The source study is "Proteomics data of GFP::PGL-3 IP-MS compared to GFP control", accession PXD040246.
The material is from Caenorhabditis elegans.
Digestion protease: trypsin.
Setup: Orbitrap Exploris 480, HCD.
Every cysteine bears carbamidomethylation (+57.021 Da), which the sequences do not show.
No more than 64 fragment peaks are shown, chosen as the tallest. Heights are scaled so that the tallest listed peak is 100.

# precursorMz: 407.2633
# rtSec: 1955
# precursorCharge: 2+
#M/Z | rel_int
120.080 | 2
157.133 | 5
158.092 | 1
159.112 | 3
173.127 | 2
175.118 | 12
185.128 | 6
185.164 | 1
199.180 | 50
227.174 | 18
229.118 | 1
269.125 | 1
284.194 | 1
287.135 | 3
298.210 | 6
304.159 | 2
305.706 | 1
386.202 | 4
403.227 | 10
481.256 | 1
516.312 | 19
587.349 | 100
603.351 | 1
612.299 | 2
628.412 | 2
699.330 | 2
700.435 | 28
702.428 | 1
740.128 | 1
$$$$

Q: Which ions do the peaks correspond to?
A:
175.12 y1+
304.16 y2+
403.23 y3+
516.31 y4+
587.35 y5+
700.44 y6+
227.17 b2+
298.21 b3+
158.09 y1-NH3+
287.14 y2-NH3+
386.20 y3-NH3+
199.18 a2+
157.13 int. LA-CO
185.13 int. LA
229.12 int. VE
284.19 int. AIV

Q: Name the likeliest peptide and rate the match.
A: ILAIVER 0.99

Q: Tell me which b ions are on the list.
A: b2 and b3.

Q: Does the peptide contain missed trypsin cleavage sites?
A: Zero.

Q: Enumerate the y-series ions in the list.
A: y1, y2, y3, y4, y5 and y6.

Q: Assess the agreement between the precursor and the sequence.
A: Taking 407.2633 as the calculated m/z, the error equals +0.1 ppm.